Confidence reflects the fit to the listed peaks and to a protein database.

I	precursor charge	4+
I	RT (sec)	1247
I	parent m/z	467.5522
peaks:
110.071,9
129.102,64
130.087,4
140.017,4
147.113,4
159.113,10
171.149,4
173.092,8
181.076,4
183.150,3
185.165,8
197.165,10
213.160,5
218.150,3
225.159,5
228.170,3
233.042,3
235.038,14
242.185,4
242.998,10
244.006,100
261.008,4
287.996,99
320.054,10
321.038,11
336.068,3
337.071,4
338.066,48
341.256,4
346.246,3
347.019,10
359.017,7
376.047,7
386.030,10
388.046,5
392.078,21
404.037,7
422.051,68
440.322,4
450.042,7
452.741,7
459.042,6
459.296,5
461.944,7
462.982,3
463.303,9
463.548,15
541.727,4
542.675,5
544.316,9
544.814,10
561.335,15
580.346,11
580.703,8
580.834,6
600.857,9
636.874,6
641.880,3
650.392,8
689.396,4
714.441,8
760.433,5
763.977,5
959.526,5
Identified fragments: y1-H2O (129.10); y1-NH3 (130.09); y1 (147.11); y2 (218.15); b2-NH3 (225.16); b2 (242.19); b3 (341.26); y3 (346.25); b4 (440.32); y15(3+) (542.68); y10(2+) (544.32); y10(2+)+i (544.81); y5 (561.34); y11(2+) (600.86); y12-NH3(2+) (641.88); y12(2+) (650.39); y6 (689.40); y13(2+) (714.44); y7 (760.43); y14(2+) (763.98); y9 (959.53)
Shortlist:
1. KIVVKVLKAQAQSQKAK, probability 90%
Modifications: none
Theoretical neutral mass: 1866.1779 Da
Precursor error: +1.0 ppm
Matched intensity: 23%
Neutral mass: 1866.180 Da
Residues whose order the peaks leave open: K1-I2, A9-Q10, S13-Q14

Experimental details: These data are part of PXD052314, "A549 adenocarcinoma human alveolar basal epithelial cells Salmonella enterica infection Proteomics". Species in the dataset: Escherichia coli and Homo sapiens. Conditions of this sample: strain: A549; material: cells. Measurement was carried out with no protease digestion. Instrument and fragmentation method: Orbitrap Exploris 480, HCD.